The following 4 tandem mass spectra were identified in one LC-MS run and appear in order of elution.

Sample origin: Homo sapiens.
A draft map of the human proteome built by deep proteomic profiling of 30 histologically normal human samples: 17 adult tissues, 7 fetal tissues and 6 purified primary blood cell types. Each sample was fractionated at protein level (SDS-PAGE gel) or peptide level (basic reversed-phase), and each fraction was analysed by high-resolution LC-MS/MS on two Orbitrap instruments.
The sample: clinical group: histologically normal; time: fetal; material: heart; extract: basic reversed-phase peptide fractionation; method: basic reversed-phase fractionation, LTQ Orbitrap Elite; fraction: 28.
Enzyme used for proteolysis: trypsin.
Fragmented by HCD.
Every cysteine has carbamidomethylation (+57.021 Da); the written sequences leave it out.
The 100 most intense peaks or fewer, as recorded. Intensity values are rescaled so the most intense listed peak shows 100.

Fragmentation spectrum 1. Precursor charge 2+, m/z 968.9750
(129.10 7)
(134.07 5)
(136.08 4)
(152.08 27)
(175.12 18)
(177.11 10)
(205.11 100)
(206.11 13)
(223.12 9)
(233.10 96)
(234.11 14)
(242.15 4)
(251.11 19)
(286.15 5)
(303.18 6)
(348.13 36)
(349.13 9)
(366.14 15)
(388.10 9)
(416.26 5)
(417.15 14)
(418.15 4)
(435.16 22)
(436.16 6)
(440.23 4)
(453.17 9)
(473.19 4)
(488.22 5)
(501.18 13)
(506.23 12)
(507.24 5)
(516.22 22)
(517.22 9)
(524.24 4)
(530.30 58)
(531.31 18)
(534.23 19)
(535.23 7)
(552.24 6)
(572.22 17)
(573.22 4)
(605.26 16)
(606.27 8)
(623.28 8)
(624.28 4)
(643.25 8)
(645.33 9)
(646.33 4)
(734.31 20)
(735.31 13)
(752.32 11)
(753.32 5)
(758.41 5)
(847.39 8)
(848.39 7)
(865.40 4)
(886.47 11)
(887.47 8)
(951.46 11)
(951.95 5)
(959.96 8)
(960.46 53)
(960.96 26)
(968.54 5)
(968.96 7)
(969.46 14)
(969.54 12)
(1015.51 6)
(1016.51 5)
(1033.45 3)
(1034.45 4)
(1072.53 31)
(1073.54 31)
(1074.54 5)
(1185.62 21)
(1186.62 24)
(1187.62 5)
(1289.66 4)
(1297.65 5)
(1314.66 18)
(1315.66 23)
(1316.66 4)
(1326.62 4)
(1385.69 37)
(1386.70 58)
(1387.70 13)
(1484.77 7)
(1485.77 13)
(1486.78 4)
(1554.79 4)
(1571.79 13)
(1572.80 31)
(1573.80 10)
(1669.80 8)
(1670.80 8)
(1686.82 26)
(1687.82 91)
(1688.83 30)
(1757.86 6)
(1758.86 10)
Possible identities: {"(+42.01)-HADSVAELGEQIDNLQR": "99%"}
Molecular formula: C80H129N25O31
Share of listed intensity explained: 61%
Peak identities:
152.08,a1
175.12,y1
223.12,a2
233.10,b2-H2O
234.11,b2-H2O iso1
242.15,internal QI
251.11,b2
286.15,y2-NH3
303.18,y2
348.13,b3-H2O
349.13,b3-H2O iso1
366.14,b3
416.26,y3
435.16,b4-H2O
436.16,b4-H2O iso1
453.17,b4
524.24,a5
530.30,y4
531.31,y4 iso1
534.23,b5-H2O
535.23,b5-H2O iso1
552.24,b5
605.26,b6-H2O
606.27,b6-H2O iso1
623.28,b6
624.28,b6 iso1
645.33,y5
646.33,y5 iso1
734.31,b7-H2O
735.31,b7-H2O iso1
752.32,b7
753.32,b7 iso1
758.41,y6
847.39,b8-H2O
848.39,b8-H2O iso1
865.40,b8
886.47,y7
887.47,y7 iso1
959.96,precursor-H2O²⁺
1015.51,y8
1016.51,y8 iso1
1033.45,b10-H2O
1034.45,b10-H2O iso1
1072.53,y9
1073.54,y9 iso1
1074.54,y9 iso2
1185.62,y10
1186.62,y10 iso1
1187.62,y10 iso2
1314.66,y11
1315.66,y11 iso1
1316.66,y11 iso2
1385.69,y12
1386.70,y12 iso1
1387.70,y12 iso2
1484.77,y13
1571.79,y14
1669.80,y15-NH3
1670.80,y15-NH3 iso1
1686.82,y15
1757.86,y16
1758.86,y16 iso1

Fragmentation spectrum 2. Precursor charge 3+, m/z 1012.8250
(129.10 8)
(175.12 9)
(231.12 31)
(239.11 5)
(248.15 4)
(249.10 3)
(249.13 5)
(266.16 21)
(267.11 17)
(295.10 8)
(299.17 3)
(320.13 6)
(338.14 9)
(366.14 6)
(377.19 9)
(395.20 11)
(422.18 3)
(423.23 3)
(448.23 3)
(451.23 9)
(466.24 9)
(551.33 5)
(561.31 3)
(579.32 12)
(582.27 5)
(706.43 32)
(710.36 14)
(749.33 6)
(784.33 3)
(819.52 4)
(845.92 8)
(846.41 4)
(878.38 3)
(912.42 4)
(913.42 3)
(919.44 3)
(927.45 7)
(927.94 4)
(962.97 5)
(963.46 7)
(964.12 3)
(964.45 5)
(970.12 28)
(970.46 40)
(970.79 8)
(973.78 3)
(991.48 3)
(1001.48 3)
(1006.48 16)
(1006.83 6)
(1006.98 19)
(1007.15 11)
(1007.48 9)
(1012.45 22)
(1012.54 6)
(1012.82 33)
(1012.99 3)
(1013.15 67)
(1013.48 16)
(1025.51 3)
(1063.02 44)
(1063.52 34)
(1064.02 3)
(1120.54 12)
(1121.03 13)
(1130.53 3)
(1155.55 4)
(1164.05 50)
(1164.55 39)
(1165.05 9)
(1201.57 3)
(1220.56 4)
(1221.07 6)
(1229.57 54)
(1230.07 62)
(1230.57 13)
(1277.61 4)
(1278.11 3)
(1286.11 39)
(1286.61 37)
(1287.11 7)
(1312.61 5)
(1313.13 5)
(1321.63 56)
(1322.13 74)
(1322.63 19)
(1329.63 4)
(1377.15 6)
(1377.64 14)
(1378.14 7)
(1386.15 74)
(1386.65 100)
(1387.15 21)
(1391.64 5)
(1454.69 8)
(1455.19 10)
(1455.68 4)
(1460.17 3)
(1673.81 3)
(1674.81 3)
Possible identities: {"KHEALMSDLSAYGSSIQALREQAQSCR": "99%"}
Molecular formula: C125H206N40O44S2
Share of listed intensity explained: 85%
Protein: Spectrin alpha chain, non-erythrocytic 1 (SPTAN1, Q13813)
Taxon: Homo sapiens
Peak identities:
175.12,y1
248.15,b2-H2O
249.13,b2-NH3
266.16,b2
267.11,y4-NH3²⁺
320.13,internal HEA-H2O
338.14,internal HEA
377.19,b3-H2O
395.20,b3
422.18,y3
448.23,b4-H2O
451.23,internal HEAL
466.24,b4
551.33,a5
561.31,b5-H2O
579.32,b5
710.36,b6
749.33,y6
878.38,y7
912.42,b8
913.42,b8 iso1
927.45,y16²⁺
927.94,y16²⁺ iso1
962.97,y17²⁺
963.46,y17²⁺ iso1
970.12,y26³⁺
970.46,y26³⁺ iso1
970.79,y26³⁺ iso2
1006.48,y18²⁺
1006.83,precursor-H2O³⁺
1006.98,y18²⁺ iso1
1007.15,precursor-NH3³⁺
1007.48,precursor-NH3³⁺ iso1
1012.82,precursor³⁺
1013.15,precursor³⁺ iso1
1025.51,b9
1063.02,y19²⁺
1063.52,y19²⁺ iso1
1064.02,y19²⁺ iso2
1120.54,y20²⁺
1121.03,y20²⁺ iso1
1130.53,y9-NH3
1155.55,y21-NH3²⁺
1164.05,y21²⁺
1164.55,y21²⁺ iso1
1165.05,y21²⁺ iso2
1201.57,y10-NH3
1220.56,y22-H2O²⁺
1221.07,y22-H2O²⁺ iso1
1229.57,y22²⁺
1230.07,y22²⁺ iso1
1230.57,y22²⁺ iso2
1277.61,y23-NH3²⁺
1278.11,y23-NH3²⁺ iso1
1286.11,y23²⁺
1286.61,y23²⁺ iso1
1287.11,y23²⁺ iso2
1321.63,y24²⁺
1322.13,y24²⁺ iso1
1322.63,y24²⁺ iso2
1377.15,y25-H2O²⁺
1377.64,y25-NH3²⁺
1378.14,y25-NH3²⁺ iso1
1386.15,y25²⁺
1386.65,y25²⁺ iso1
1387.15,y25²⁺ iso2
1454.69,y26²⁺
1455.19,y26²⁺ iso1
1455.68,y26²⁺ iso2

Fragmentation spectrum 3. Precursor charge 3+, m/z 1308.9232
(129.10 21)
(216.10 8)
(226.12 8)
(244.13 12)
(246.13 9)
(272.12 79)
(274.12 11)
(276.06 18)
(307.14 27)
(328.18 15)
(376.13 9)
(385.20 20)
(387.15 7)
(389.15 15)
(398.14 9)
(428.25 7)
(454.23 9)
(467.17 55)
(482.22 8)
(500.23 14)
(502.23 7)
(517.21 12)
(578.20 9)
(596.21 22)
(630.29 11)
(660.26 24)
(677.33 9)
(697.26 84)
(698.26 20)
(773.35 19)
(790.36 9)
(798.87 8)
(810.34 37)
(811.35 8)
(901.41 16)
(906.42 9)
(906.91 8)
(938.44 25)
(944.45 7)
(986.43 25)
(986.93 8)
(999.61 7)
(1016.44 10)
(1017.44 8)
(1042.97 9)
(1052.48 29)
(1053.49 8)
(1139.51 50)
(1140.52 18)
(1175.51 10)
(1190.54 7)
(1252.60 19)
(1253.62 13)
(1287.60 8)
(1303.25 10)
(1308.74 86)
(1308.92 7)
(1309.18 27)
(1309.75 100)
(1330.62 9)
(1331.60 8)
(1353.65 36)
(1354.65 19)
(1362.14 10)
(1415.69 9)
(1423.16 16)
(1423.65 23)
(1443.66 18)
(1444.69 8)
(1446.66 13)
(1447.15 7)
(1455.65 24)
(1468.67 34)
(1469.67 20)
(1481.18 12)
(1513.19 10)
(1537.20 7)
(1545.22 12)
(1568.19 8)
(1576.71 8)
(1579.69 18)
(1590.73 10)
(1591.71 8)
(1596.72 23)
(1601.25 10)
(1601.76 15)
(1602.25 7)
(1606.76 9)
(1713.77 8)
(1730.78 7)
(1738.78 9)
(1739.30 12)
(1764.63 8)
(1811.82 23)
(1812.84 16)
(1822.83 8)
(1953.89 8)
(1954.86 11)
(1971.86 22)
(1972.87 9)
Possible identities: {"GDVLDCLQDGEKIM(+15.99)SYICSQQDTLSNKITECCK": "99%"}
Molecular formula: C159H262N44O61S5
Share of listed intensity explained: 67%
Protein: Alpha-fetoprotein (AFP, P02771)
Taxon: Homo sapiens
Peak identities:
129.10,y1-H2O
216.10,internal SQ
244.13,a3
246.13,internal CL-CO
272.12,b3
274.12,internal CL
276.06,internal DC
307.14,y2
328.18,internal DVL
376.13,internal CSQ
385.20,b4
389.15,internal LDC
398.14,internal M(+15.99)SY
428.25,internal GEKI
467.17,y3
482.22,b5-H2O
500.23,b5
502.23,internal LDCL
517.21,internal DCLQ
578.20,y4-H2O
596.21,y4
660.26,b6
677.33,y11²⁺
697.26,y5
698.26,y5 iso1
773.35,b7
790.36,y13-NH3²⁺
798.87,y13²⁺
810.34,y6
811.35,y6 iso1
901.41,b8
906.42,y15²⁺
906.91,y15²⁺ iso1
938.44,y7
986.43,y16²⁺
986.93,y16²⁺ iso1
1016.44,b9
1017.44,b9 iso1
1042.97,y17²⁺
1052.48,y8
1053.49,y8 iso1
1139.51,y9
1140.52,y9 iso1
1252.60,y10
1303.25,precursor-NH3³⁺
1353.65,y11
1354.65,y11 iso1
1362.14,y22²⁺
1415.69,a13
1443.66,b13
1446.66,y24-NH3²⁺
1447.15,y24-NH3²⁺ iso1
1468.67,y12
1469.67,y12 iso1
1568.19,y26-NH3²⁺
1576.71,y26²⁺
1579.69,y13-NH3
1590.73,b14
1596.72,y13
1811.82,y15
1953.89,b17
1971.86,y16
1972.87,y16 iso1

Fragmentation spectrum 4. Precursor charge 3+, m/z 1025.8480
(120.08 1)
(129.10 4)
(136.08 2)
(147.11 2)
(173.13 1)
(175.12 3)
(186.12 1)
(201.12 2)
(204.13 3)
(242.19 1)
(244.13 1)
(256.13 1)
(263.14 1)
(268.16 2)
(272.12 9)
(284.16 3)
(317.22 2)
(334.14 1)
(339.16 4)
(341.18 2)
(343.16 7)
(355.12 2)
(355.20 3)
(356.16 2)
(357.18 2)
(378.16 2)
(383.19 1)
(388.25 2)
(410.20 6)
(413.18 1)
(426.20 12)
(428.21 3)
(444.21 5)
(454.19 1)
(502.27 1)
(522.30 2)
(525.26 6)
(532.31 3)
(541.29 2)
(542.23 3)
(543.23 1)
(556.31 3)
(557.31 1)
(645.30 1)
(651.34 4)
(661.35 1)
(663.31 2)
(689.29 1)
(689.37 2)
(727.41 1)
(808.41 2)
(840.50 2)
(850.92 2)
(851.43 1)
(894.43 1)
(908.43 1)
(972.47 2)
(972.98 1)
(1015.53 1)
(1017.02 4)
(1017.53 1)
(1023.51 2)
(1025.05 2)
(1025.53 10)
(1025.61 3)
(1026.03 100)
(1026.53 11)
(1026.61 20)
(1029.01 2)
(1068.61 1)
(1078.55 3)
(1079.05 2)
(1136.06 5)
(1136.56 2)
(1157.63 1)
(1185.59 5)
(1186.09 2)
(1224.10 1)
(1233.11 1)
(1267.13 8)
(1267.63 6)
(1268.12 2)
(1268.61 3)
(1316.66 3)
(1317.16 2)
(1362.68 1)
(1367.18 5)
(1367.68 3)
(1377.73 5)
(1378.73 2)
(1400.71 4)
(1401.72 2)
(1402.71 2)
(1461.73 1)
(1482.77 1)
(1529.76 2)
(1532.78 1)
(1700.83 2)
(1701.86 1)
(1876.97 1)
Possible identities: {"(+43.01)-DLATVYVDVLKDSGRDYVSQFEGSALGK": "99%"}
Molecular formula: C135H211N35O47
Share of listed intensity explained: 35%
Protein: Apolipoprotein A-I (APOA1, P02647)
Taxon: Homo sapiens
Peak identities:
120.08,imm F
129.10,y1-H2O
136.08,imm Y
147.11,y1
173.13,internal TV-CO
186.12,y2-H2O
201.12,internal TV
204.13,y2
242.19,internal LK
244.13,a2
263.14,internal VY
272.12,b2
317.22,y3
334.14,internal FEG
343.16,b3
378.16,internal YVD
388.25,y4
426.20,b4-H2O
444.21,b4
525.26,b5-H2O
532.31,y6
661.35,y7
808.41,y8
850.92,y16²⁺
851.43,y16²⁺ iso1
972.47,y18²⁺
1023.51,y10
1029.01,y19²⁺
1078.55,y20²⁺
1079.05,y20²⁺ iso1
1136.06,y21²⁺
1136.56,y21²⁺ iso1
1185.59,y22²⁺
1186.09,y22²⁺ iso1
1267.13,y23²⁺
1267.63,y23²⁺ iso1
1268.12,y23²⁺ iso2
1268.61,y23²⁺ iso3
1316.66,y24²⁺
1317.16,y24²⁺ iso1
1367.18,y25²⁺
1367.68,y25²⁺ iso1
1402.71,y26²⁺
1700.83,y16